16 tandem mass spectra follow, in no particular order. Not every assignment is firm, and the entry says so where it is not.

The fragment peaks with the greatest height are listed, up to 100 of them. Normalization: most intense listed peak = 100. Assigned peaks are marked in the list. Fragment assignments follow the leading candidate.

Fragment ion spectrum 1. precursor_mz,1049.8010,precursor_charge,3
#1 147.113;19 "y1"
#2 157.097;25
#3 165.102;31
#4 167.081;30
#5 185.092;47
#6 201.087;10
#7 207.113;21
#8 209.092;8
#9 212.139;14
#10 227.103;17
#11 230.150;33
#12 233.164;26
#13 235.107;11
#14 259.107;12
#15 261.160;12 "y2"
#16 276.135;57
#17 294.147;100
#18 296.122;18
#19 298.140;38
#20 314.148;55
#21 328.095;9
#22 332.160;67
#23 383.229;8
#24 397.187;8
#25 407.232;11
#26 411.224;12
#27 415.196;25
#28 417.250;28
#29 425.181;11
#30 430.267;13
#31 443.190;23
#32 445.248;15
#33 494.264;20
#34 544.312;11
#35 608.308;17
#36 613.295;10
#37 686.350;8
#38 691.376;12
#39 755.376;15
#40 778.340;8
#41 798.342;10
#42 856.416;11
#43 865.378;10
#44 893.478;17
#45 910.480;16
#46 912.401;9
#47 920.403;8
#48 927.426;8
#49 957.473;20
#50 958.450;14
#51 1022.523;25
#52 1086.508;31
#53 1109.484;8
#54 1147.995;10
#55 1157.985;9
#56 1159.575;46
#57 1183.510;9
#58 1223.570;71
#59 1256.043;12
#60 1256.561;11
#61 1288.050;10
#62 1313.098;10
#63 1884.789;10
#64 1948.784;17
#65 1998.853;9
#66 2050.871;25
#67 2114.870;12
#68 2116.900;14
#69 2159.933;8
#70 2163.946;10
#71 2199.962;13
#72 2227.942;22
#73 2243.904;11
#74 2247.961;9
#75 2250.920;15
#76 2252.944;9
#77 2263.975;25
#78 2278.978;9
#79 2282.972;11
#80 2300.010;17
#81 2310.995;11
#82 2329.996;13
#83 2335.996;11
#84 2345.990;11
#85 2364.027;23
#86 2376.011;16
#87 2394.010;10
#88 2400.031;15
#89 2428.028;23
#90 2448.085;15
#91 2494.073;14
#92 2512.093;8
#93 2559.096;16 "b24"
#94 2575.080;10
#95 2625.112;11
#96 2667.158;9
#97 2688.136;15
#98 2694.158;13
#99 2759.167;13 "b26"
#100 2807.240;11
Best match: TPLSFTNPLHSDDSDSDERNSDGAVTQNK
Confidence: 0.60
Other possibilities: GGDPFWDGPGDPMRGGPM[Oxidation]RGGPGPGPGPYHR (0.10)
The evidence is split between these peptides.

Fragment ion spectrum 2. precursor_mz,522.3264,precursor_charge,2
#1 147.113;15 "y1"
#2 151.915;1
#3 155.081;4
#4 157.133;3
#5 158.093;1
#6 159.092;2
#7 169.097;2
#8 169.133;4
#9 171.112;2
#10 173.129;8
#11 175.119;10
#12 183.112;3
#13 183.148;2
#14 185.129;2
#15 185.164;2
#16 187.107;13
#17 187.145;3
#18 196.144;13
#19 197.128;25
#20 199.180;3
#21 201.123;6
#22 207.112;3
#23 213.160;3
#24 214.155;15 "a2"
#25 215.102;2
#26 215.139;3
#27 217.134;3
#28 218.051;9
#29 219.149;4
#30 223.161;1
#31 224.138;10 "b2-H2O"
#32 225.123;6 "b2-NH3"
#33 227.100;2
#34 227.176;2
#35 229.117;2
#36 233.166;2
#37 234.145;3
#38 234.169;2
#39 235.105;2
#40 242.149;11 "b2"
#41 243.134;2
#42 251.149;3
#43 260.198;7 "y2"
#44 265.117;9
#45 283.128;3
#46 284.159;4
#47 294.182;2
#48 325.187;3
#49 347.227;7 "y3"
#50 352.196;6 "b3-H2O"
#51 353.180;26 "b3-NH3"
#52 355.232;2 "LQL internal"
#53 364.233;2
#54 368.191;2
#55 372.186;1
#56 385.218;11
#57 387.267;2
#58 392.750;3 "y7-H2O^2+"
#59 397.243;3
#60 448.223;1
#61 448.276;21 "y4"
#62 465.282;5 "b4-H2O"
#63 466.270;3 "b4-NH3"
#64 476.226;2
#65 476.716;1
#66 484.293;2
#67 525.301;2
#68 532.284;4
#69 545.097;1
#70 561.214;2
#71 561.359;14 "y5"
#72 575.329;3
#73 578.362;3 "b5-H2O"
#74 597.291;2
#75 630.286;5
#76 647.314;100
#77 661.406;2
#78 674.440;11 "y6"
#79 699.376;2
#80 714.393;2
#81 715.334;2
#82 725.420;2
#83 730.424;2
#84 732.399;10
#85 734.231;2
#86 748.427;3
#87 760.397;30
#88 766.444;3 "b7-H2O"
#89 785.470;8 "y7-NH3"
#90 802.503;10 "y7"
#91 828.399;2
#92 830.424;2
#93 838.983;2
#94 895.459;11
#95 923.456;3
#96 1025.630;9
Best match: QLQLITSLK
Confidence: 0.99
Mods: none; Bonds covered: 7 of 8; Species: Homo sapiens; Residues whose order the peaks leave open: Q1-L2

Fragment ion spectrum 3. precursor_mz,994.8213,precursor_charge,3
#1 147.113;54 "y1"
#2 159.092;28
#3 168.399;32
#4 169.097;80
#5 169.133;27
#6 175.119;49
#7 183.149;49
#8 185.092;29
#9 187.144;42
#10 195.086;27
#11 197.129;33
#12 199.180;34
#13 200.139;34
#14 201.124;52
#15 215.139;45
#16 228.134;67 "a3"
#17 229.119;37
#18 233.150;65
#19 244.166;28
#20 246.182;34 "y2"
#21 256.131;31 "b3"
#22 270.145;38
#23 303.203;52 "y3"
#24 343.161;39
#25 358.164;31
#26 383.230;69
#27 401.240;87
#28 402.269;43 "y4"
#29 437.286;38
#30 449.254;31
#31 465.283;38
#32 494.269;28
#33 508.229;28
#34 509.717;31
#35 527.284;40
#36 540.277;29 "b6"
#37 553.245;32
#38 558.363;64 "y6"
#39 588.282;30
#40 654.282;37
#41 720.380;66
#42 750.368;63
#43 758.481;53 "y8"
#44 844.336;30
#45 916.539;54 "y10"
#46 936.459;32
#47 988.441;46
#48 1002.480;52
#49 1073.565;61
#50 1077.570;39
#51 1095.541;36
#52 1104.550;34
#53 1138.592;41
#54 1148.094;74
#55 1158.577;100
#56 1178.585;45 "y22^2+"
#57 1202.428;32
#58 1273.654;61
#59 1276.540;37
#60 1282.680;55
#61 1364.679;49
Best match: ASPGNLSQFEDILFGNNDM[Oxidation]SASIGVVGVK
Confidence: 0.90
Mods: oxidation on M19; Bonds covered: 10 of 28; Species: Homo sapiens; Residues whose order the peaks leave open: A1-P3, G4-L6, Q8-M19, S20-A21, S22-I23, G24-V25

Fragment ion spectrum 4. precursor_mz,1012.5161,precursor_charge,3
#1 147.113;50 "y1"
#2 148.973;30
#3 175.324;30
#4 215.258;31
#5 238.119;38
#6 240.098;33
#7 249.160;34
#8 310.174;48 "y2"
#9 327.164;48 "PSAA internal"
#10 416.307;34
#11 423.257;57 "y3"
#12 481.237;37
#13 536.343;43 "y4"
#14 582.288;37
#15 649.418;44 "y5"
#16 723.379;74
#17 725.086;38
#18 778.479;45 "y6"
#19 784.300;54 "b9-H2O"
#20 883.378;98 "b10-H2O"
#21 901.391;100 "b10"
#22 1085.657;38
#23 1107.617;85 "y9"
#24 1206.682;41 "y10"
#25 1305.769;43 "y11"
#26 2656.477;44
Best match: AEEGGEGATVPSAAATTTEVVTEVELLLYK
Confidence: 0.90
Mods: none; Bonds covered: 10 of 29; Species: Homo sapiens; Residues whose order the peaks leave open: A1-V10, P11-E19, T22-V24

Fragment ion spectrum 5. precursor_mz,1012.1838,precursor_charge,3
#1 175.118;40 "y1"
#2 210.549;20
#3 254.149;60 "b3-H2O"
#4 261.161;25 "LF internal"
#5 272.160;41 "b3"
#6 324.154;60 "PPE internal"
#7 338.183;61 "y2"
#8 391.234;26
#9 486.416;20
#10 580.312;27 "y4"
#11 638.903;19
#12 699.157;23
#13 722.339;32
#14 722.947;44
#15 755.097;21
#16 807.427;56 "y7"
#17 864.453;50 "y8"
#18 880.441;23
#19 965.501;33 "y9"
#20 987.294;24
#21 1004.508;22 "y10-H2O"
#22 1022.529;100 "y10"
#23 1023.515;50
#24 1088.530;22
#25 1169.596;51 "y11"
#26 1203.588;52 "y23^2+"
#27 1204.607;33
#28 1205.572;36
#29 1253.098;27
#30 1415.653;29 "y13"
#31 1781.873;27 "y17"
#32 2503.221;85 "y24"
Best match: GTLFLPPEPGPFPGIVDMFGTGGGLLEYR
Confidence: 0.90
Mods: none; Bonds covered: 13 of 28; Residues whose order the peaks leave open: G1-L3, F4-L5, P7-F12, P13-V16, D17-M18, G23-L25, L26-E27

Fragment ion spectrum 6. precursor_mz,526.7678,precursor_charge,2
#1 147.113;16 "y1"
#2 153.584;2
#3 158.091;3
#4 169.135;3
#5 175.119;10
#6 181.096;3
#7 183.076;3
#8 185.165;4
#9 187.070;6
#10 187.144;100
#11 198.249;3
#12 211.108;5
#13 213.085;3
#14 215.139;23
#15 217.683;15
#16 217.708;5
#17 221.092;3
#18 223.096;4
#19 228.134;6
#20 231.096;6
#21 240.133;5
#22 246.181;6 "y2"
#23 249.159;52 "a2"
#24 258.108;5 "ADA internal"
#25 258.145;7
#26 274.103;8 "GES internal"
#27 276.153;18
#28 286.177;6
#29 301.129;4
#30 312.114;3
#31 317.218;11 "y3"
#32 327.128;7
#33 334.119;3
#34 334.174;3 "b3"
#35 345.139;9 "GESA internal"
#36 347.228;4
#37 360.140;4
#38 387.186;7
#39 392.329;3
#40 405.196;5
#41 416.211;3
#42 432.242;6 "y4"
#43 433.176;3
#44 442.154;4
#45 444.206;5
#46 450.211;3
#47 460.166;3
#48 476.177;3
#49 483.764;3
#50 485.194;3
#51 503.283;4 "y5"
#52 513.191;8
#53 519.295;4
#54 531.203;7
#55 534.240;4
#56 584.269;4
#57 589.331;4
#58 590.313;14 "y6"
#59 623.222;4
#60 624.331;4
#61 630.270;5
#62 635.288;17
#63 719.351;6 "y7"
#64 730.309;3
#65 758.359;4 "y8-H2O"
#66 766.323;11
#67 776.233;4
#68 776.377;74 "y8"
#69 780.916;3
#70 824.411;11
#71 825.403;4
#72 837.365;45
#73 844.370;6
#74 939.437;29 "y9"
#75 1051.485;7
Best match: IYGESADAVK
Confidence: 0.99
Mods: none; Bonds covered: 9 of 9; Species: Homo sapiens; Residues whose order the peaks leave open: none

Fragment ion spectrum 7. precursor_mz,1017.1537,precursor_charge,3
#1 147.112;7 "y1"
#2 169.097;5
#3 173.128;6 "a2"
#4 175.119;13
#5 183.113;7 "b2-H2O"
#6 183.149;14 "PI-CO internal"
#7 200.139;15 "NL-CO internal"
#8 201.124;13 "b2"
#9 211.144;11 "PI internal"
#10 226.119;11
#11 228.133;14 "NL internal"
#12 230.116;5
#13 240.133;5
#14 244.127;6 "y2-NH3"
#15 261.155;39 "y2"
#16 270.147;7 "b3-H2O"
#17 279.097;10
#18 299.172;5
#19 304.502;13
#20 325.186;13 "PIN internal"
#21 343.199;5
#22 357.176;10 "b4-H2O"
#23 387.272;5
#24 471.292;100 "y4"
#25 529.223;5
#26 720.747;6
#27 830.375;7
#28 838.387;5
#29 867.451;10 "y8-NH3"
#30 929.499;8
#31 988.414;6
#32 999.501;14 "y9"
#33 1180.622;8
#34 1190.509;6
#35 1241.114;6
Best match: VTSSPITSEEESNLSNDFIDENGLPINK
Confidence: 0.60

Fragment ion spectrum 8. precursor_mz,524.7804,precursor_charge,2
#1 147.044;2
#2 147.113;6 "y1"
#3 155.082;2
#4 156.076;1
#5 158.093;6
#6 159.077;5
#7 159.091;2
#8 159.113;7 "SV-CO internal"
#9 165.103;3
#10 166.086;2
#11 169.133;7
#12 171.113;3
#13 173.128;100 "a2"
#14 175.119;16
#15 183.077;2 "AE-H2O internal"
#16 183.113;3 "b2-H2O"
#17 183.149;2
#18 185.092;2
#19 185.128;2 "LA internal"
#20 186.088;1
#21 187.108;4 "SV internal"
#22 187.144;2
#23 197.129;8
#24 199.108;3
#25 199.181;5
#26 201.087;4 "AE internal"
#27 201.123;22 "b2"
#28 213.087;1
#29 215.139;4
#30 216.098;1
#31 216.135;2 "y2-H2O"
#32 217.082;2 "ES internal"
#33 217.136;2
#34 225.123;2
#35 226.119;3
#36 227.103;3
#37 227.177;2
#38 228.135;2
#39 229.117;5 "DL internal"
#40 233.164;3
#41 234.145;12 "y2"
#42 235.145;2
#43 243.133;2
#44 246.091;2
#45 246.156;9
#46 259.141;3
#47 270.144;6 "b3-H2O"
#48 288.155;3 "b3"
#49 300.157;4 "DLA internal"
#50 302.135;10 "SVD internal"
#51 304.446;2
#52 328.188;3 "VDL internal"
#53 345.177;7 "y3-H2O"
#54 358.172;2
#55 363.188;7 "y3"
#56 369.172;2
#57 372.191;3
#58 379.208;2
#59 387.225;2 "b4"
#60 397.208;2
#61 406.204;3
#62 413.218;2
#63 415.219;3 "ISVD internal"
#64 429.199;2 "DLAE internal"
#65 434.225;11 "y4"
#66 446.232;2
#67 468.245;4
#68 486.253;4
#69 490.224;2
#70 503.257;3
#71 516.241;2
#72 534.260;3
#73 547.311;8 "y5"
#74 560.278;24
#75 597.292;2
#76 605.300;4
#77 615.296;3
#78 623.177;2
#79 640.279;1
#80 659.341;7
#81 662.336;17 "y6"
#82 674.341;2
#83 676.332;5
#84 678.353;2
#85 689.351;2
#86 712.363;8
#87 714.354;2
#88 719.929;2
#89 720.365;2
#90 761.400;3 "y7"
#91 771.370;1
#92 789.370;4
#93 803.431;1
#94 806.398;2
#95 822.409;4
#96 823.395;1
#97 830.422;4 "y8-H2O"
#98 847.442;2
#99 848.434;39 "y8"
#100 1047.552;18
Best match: SISVDLAESK
Confidence: 0.99
Mods: none; Bonds covered: 8 of 9; Species: Homo sapiens; Residues whose order the peaks leave open: S1-I2

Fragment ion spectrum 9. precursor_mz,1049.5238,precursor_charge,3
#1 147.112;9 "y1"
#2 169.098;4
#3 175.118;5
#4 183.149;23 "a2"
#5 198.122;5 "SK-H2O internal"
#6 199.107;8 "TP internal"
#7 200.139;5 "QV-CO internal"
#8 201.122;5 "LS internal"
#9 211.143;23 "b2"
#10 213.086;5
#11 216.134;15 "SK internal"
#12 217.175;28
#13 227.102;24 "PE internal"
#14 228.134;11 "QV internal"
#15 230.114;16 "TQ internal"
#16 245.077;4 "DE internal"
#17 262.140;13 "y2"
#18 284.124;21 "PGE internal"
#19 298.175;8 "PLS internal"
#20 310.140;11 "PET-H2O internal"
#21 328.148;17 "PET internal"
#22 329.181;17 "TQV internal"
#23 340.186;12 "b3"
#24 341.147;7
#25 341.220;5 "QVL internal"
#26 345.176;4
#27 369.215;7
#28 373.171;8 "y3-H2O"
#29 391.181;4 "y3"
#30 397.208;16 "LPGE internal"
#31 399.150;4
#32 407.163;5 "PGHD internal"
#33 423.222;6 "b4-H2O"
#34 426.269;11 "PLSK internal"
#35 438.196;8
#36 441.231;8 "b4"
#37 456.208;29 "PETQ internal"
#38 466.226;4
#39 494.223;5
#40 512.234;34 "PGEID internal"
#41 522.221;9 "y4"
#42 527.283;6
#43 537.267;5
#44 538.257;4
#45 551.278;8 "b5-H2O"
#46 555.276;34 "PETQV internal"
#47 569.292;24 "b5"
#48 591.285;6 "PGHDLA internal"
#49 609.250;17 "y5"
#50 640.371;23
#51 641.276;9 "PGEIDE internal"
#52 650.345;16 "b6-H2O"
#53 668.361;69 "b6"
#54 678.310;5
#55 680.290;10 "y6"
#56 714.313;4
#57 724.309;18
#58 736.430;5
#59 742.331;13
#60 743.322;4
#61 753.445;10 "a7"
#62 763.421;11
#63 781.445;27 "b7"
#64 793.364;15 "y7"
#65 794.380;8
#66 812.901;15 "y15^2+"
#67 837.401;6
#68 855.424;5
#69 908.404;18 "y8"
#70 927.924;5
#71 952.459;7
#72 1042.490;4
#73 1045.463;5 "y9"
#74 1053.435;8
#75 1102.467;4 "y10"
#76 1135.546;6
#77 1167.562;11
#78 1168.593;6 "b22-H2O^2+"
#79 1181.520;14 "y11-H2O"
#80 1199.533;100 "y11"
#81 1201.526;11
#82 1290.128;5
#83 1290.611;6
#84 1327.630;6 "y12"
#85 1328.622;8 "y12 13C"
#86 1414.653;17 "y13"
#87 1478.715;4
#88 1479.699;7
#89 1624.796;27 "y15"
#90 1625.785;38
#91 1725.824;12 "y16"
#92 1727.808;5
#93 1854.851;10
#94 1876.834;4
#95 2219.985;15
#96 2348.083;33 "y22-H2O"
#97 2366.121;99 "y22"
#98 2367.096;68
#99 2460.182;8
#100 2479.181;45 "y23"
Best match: LPETQVLPGEIDETPLSKPGHDLASMEDK
Confidence: 0.99
Mods: none; Bonds covered: 21 of 28; Species: Homo sapiens; Residues whose order the peaks leave open: L1-P2, P8-E13, P15-L16

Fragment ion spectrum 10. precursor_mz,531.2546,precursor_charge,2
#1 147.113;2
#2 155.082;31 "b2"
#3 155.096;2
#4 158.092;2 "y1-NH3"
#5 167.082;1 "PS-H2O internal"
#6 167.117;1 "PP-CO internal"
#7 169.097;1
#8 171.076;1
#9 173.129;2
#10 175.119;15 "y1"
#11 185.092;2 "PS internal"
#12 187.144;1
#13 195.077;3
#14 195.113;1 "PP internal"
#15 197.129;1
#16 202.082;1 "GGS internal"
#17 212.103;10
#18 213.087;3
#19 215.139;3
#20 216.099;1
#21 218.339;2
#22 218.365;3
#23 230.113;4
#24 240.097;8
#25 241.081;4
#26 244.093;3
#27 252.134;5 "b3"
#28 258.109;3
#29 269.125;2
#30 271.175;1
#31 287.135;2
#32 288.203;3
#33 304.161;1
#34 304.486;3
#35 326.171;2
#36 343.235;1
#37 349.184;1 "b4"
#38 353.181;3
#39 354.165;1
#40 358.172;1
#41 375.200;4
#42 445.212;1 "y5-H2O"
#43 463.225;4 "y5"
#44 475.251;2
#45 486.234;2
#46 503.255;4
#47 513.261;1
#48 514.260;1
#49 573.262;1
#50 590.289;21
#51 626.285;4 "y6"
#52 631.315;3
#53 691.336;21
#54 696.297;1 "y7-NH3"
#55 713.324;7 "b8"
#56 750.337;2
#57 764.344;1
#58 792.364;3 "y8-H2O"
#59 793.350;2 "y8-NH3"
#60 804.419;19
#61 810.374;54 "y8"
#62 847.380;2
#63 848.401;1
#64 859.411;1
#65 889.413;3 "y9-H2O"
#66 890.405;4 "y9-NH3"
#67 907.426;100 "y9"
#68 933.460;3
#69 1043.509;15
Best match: GPPPSYGGSSR
Confidence: 0.99
Mods: none; Bonds covered: 7 of 10; Residues whose order the peaks leave open: G1-P2

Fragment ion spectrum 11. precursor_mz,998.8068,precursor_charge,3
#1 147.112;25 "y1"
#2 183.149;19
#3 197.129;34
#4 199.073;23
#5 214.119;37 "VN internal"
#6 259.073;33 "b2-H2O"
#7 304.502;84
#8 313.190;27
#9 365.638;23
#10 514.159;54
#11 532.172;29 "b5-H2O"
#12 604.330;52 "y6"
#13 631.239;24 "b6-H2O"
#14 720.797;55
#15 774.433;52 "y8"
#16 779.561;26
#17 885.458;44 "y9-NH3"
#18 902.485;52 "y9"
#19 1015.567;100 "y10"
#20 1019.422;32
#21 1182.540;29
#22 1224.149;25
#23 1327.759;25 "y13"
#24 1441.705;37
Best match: EM[Oxidation]GSEVSEDSEEKDVVNVLQAVGESLAK
Confidence: 0.60

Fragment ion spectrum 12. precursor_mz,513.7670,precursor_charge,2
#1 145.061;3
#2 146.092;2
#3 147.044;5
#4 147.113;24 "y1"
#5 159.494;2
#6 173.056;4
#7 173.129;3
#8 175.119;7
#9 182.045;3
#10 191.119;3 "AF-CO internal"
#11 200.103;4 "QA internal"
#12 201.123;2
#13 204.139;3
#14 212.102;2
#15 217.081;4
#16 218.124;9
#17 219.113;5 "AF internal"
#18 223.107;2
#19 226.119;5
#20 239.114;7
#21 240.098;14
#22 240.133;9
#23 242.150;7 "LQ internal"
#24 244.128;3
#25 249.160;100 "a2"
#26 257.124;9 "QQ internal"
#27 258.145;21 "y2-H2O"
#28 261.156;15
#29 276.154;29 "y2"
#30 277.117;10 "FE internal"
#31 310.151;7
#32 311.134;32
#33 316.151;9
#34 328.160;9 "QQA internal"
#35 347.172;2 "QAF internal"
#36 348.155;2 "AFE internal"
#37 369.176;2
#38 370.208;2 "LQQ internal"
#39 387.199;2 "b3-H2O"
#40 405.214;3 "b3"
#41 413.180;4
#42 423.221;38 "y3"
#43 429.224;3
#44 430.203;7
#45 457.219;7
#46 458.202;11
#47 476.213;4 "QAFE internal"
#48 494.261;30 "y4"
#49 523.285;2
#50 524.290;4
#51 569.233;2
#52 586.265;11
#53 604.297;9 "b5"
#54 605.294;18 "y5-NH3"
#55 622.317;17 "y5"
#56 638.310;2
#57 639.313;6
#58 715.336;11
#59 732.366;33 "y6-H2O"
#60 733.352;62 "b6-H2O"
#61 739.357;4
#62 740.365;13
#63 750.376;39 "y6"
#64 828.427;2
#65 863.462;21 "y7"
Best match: YLQQAFEK
Confidence: 0.99
Mods: none; Bonds covered: 7 of 7; Species: Homo sapiens; Residues whose order the peaks leave open: none

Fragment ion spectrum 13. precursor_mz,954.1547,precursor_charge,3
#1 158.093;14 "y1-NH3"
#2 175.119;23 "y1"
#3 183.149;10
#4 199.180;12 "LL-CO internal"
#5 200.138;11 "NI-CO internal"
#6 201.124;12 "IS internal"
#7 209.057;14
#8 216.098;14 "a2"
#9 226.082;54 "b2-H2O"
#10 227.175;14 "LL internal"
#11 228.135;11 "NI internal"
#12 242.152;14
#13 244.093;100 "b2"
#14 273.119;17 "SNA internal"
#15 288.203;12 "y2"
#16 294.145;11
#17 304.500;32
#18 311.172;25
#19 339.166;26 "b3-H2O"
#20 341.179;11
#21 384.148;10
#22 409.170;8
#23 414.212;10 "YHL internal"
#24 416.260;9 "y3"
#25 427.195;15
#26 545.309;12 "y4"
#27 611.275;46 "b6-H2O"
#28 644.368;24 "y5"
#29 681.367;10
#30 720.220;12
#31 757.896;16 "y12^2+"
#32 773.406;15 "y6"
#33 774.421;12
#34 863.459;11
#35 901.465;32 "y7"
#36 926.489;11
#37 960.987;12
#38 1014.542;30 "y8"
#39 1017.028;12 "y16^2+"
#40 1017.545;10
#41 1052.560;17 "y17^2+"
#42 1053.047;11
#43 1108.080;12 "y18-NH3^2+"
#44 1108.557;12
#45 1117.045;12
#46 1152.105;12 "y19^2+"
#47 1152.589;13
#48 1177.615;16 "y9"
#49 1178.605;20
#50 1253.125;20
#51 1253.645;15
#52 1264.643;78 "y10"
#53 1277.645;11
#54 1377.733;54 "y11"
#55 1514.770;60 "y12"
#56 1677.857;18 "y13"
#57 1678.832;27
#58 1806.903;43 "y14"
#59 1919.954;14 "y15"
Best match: ENISNAQALLEYHLSYLQEVEQLR
Confidence: 0.99
Mods: none; Bonds covered: 19 of 23; Species: Homo sapiens; Residues whose order the peaks leave open: E1-N2, I3-N5, A6-Q7

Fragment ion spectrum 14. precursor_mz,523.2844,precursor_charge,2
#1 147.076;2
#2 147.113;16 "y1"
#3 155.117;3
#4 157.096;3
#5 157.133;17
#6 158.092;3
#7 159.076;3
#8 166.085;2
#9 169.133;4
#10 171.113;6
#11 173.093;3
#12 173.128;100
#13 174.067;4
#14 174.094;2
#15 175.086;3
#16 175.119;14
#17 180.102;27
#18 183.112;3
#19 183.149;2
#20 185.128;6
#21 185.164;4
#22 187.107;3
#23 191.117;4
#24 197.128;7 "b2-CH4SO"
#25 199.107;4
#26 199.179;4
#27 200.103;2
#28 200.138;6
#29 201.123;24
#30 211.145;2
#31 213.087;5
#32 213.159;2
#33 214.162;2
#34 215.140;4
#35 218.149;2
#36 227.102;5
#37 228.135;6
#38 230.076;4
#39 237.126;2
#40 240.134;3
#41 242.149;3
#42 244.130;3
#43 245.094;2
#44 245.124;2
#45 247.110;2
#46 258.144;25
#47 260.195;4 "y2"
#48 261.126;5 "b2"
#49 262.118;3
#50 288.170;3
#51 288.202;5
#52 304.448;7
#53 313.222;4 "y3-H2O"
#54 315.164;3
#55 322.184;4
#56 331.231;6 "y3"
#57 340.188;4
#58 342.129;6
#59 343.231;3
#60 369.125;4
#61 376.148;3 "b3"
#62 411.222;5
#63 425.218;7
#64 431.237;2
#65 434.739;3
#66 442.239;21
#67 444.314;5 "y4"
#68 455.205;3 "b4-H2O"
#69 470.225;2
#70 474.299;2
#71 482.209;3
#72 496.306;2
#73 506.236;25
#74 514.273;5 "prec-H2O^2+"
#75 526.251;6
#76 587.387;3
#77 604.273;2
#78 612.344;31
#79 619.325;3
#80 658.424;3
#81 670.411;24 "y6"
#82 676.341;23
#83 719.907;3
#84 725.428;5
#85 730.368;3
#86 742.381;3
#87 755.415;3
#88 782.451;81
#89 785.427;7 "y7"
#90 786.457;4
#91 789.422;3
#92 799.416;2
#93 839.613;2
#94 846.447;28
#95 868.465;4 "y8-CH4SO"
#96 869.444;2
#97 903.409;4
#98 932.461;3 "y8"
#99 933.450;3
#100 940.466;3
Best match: IM[Oxidation]DPEIALK
Confidence: 0.90
Mods: oxidation on M2; Bonds covered: 7 of 8; Species: Homo sapiens; Residues whose order the peaks leave open: P4-E5

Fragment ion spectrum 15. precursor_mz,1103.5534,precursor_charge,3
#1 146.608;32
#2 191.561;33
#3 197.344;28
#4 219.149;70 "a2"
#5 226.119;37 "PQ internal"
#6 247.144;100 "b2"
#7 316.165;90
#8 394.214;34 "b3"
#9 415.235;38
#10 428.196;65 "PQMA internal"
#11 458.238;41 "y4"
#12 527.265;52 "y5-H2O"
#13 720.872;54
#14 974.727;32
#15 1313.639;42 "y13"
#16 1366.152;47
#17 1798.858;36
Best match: FVFSVPQMAVPEGDLHAAVGAPVM[Oxidation]SPLSPGER
Confidence: 0.60

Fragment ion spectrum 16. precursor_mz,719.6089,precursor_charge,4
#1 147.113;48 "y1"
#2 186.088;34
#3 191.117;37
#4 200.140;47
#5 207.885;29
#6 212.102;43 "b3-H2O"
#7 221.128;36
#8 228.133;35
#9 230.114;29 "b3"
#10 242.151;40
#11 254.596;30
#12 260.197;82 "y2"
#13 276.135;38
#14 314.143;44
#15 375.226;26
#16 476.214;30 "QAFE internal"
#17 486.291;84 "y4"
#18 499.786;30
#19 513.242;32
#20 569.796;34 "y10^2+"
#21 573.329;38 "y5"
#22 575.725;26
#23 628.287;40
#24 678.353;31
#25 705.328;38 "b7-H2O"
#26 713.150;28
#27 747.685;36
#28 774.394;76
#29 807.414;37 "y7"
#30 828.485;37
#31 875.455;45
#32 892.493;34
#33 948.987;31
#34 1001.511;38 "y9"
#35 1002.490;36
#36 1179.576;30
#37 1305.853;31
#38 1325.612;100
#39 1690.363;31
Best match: AGTFQAFEQFGQQLLAHGHYASPEIK
Confidence: 0.90
Mods: none; Bonds covered: 8 of 25; Species: Homo sapiens; Residues whose order the peaks leave open: A1-T3, F4-A16, G18-H19, Y20-A21, P23-E24

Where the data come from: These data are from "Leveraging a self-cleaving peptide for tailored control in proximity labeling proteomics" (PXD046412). The sample comes from Homo sapiens. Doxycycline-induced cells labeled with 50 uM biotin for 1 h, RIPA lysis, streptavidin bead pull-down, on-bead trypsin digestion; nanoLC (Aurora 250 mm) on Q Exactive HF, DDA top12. The protease used was trypsin. The measurements were made on Q Exactive HF. The peak lists were processed by MaxQuant, which moves fragments of known charge to their 1+ m/z.